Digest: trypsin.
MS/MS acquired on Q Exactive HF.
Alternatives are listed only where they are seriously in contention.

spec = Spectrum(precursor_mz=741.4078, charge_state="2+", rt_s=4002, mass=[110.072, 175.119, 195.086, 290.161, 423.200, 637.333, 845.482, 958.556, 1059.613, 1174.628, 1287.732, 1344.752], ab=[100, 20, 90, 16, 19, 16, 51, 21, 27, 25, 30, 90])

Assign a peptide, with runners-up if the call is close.
HGLDTISVTGNVLR, probability 99%

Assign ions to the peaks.
immonium H = 110.072; y(1)+ = 175.119; b(2)+ = 195.086; b(3)-H2O+ = 290.161; b(4)+ = 423.200; b(6)+ = 637.333; y(8)+ = 845.482; y(9)+ = 958.556; y(10)+ = 1059.613; y(11)+ = 1174.628; y(12)+ = 1287.732; y(13)+ = 1344.752